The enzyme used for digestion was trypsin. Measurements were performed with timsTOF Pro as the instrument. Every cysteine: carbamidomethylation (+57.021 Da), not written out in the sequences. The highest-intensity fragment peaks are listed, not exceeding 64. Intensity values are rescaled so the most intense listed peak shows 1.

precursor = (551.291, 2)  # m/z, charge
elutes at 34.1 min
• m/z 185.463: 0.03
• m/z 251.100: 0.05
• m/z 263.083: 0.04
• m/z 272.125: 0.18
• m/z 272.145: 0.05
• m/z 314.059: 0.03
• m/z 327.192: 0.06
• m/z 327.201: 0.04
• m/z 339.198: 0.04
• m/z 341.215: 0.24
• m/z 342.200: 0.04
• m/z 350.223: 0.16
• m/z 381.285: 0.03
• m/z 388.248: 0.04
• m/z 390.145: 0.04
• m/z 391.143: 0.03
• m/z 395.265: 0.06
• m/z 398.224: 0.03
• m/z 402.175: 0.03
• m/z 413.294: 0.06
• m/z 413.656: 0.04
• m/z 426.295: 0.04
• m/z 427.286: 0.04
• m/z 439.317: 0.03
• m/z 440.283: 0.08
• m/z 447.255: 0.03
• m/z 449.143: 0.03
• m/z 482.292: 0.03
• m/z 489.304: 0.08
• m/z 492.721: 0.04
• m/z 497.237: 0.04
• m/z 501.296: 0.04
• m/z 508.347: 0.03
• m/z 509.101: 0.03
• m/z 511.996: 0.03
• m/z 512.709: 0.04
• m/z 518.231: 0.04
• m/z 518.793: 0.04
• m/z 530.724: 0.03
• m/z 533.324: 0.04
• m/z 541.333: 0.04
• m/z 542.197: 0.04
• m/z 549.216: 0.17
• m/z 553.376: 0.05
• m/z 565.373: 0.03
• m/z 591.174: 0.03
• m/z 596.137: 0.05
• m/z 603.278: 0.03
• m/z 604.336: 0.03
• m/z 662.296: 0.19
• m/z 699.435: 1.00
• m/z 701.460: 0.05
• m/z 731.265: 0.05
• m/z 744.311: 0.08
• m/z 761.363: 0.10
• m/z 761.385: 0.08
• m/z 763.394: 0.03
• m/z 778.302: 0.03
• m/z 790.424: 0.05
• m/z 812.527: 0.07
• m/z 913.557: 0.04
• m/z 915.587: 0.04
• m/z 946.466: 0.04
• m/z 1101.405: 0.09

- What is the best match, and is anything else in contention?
  GAVLVITGQDE
Certainty: confident
Competing matches: n/a

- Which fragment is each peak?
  {"y2+": 263.08, "y3+": 391.14, "y5+": 549.22, "y6+": 662.30, "y7+": 761.36, "b4+": 341.22, "b5+": 440.28, "b6+": 553.38}

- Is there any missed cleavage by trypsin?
  There are none.